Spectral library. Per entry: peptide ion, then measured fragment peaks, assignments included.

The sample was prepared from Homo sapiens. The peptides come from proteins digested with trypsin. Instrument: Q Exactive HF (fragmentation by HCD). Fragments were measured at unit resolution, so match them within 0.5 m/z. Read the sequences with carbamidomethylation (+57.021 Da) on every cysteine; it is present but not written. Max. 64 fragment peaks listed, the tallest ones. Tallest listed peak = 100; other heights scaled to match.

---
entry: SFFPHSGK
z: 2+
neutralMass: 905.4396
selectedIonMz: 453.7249
Mz: [120.21,129.11,130.17,136.12,141.14,143.13,147.05,159.15,162.08,166.05,169.16,173.10,175.13,195.26,197.19,204.18,207.11,208.18,214.44,217.15,223.08,225.07,226.18,235.10,240.29,249.13,251.12,255.02,257.11,261.18,262.10,263.21,267.10,273.16,280.10,282.12,291.17,292.10,303.22,304.18,322.18,336.46,338.22,342.24,343.15,364.13,382.11,397.26,399.24,410.19,411.16,428.21,429.27,435.23,436.28,438.11,486.19,507.23,515.31,525.24,526.17,654.28,672.37,673.39]
i: [19,11,5,8,3,5,7,6,9,6,4,3,11,4,4,4,100,7,4,7,3,15,4,46,4,8,3,3,4,3,4,5,7,4,4,4,20,3,6,3,6,3,4,3,4,6,7,3,4,12,5,25,4,4,4,5,6,8,3,34,6,4,10,4]
annotation: ["imm(F)","y1-H2O",null,null,null,null,"y1",null,null,null,null,null,null,null,null,"y2","a2",null,null,"b2-H2O",null,null,null,"b2",null,null,null,null,null,null,null,null,null,"y3-H2O",null,null,"y3",null,null,null,null,null,null,null,null,"b3-H2O","b3",null,null,"y4-H2O or y7^2+",null,"y4","y4 M+1",null,null,null,null,"y5-H2O",null,"y5","y5 M+1","y6-H2O","y6","y6 M+1"]
Conf.: 99%